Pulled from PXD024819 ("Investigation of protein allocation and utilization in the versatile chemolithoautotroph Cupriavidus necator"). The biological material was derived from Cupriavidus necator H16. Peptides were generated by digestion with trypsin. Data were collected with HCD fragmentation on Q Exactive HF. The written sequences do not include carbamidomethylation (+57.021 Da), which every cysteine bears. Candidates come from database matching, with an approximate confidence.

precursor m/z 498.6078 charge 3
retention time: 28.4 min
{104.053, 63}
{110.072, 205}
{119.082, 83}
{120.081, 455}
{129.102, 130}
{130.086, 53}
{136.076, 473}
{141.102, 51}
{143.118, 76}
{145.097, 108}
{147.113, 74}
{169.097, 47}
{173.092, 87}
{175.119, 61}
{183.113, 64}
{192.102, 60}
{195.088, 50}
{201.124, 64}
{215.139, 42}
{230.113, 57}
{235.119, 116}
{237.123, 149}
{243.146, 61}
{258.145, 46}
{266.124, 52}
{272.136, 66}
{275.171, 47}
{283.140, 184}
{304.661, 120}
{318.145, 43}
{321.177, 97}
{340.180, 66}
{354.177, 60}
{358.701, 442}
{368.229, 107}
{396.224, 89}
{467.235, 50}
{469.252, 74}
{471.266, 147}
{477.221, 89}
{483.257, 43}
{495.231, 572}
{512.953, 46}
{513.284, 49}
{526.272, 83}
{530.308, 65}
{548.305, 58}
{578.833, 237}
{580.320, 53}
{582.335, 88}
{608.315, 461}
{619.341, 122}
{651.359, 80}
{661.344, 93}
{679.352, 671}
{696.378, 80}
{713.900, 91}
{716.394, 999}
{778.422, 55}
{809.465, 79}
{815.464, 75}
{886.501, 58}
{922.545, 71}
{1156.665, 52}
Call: HGAGTAIAVPANISSK (0.99)
Modified residues: none | Formula: C64H108N20O21 | Monoisotopic mass: 1492.7998 Da | Error: +1.2 ppm | Backbone bonds with an ion: 10 of 15 | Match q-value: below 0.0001 | Organism: Cupriavidus necator | Observed mass: 1492.802 Da | Stretches of unproven order: H1-G2, G4-A6, N12-I13
Annotation: H immonium 110.07, y1-H2O 129.10, y1-NH3 130.09, internal-PA-CO 141.10, internal-TA-CO 145.10, y1 147.11, internal-PA 169.10, internal-TA 173.09, internal-IS-H2O 183.11, b2 195.09, internal-IS 201.12, internal-AGT 230.11, b3 266.12, internal-PAN 283.14, b7++ 304.66, y3 321.18, b8++ 340.18, y7++ 358.70, internal-PANI 396.22, a6 467.24, b6-H2O 477.22, internal-PANIS 483.26, b6 495.23, y5 548.31, a7 580.32, b7 608.32, y6 619.34, a8 651.36, b8-H2O 661.34, b8 679.35, y7 716.39, b9 778.42, y8 815.46, y9 886.50